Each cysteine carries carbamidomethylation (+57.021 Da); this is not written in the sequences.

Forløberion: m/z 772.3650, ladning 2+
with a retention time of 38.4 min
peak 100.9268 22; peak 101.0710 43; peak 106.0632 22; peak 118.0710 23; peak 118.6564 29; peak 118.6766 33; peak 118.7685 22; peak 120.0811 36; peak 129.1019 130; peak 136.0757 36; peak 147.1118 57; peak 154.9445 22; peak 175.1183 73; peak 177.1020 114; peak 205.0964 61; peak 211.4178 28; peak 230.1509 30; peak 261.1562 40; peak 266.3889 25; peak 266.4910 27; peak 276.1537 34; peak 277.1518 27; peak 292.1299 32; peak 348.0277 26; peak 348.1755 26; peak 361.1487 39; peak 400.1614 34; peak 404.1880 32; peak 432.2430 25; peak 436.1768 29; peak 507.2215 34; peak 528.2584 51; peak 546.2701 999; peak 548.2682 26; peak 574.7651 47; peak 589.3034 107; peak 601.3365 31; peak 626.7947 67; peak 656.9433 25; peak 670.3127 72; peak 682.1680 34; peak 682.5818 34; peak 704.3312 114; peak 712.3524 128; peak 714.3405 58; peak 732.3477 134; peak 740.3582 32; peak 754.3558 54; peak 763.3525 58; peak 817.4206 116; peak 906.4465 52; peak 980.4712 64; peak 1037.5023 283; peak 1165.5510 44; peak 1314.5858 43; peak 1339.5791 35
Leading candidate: GFSSQGYIDGKNDR (probable)
PTMs: none
Monoisotopic mass: 1542.7063 Da
Matched intensity: 38%
Cleavages seen: 10 of 13
Protein match: 3-oxoacyl-[acyl-carrier-protein] synthase I, chloroplastic (AXG93_1200s1550, A0A176WKY2)
Order taken from the database: G1-F2, G10-K11, N12-D13
Explained peaks:
immonium Q	101.0710
immonium F	120.0811
immonium Y	136.0757
y1	175.1183
a2	177.1020
b2	205.0964
b3	292.1299
b4-H2O	361.1487
y3	404.1880
b5	507.2215
y10-NH3++	574.7651
y5	589.3034
y11++	626.7947
y12++	670.3127
y6	704.3312
p-H2O++	763.3525
y7	817.4206
y8	980.4712
y9	1037.5023
y10	1165.5510

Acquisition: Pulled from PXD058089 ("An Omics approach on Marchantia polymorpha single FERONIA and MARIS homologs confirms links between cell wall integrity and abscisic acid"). Origin (species): Marchantia polymorpha. The study compares Marchantia polymorpha knock-down mutants of the FERONIA homolog (Mpfer-1) and the MARIS homolog (Mpmri-1) with wild-type Tak-1 and Tak-2 by transcriptomics and proteomics. It asks how these cell wall integrity components regulate defense and abscisic acid responses. The sample: run type: fraction series; material: thallus with rhizoids; pooled conditions: Tak-1, Tak-2, Mpfer-1, Mpmri-1; extract: strong cation exchange fractionation; fraction: SCX fraction 7. Enzyme: trypsin. Precursors were fragmented using HCD; instrument: Q Exactive Plus.